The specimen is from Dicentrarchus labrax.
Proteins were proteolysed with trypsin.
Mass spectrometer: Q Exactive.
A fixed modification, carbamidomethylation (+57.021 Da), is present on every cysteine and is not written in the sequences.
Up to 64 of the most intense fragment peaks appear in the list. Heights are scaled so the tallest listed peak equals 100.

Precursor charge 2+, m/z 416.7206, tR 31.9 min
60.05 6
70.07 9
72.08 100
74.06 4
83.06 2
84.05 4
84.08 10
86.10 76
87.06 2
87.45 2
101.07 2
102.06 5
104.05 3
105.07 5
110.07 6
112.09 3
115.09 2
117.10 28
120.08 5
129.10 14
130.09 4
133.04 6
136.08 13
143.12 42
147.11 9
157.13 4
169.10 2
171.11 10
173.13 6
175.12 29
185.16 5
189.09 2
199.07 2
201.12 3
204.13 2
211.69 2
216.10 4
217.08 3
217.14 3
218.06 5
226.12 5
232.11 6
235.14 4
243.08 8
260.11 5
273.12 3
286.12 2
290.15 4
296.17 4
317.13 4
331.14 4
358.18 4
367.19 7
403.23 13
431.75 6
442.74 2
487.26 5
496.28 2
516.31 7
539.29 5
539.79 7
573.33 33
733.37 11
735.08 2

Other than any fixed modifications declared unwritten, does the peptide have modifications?
No, there is none to report.

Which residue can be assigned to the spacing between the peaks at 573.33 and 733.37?
A difference of 160.04 is observed; it matches cysteine (C) with carbamidomethylation, residue mass 160.03.

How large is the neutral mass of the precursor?
A neutral mass of 831.427 Da follows from (m/z − 1.00728) × 2.

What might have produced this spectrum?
{"VCGIIDR": "99%"}

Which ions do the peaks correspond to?
immonium V = 72.08 | immonium L/I = 86.10 | immonium R-17 = 112.09 | immonium C(cam) = 133.04 | internal GI-28 = 143.12 | internal GI = 171.11 | y1 = 175.12 | internal CG = 218.06 | a2 = 232.11 | b2 = 260.11 | y2-17 = 273.12 | y2 = 290.15 | b3 = 317.13 | internal CGI = 331.14 | y6-18(2+) = 358.18 | y6(2+) = 367.19 | y3 = 403.23 | y4 = 516.31 | y5 = 573.33 | y6 = 733.37